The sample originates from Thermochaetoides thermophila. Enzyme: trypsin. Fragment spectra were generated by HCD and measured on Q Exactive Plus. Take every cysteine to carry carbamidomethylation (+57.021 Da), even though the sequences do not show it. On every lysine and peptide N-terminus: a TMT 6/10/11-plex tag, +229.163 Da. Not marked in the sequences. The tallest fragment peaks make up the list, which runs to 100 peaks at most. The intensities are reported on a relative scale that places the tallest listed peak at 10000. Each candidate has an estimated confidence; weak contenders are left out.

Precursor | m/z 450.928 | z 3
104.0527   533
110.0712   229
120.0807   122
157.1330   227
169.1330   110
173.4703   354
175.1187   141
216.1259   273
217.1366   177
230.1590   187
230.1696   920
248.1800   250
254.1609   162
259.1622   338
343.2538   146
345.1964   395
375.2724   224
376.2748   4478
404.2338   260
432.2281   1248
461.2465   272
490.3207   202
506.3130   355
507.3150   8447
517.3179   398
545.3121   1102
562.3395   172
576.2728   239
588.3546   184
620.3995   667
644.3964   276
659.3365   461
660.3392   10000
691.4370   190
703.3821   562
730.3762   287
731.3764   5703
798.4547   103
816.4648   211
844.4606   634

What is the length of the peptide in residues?
It contains 8 residues.

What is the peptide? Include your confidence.
#1 DSIDAIMK, probability 0.99

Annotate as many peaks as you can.
104.05 is M immonium, 230.17 is cleaved tag, 254.16 is y2(2+), 345.20 is b1, 376.27 is y1, 404.23 is a2, 432.23 is b2, 507.32 is y2, 517.32 is a3, 545.31 is b3, 620.40 is y3, 660.34 is b4, 691.44 is y4, 703.38 is a5, 731.38 is b5, 816.46 is a6, 844.46 is b6

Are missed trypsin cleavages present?
No.

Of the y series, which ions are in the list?
y1, y2, y3 and y4.

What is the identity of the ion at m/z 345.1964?
The signal at m/z 345.1964 is annotated b1: the first residue (D), charge 1+.

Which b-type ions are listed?
b1, b2, b3, b4, b5 and b6.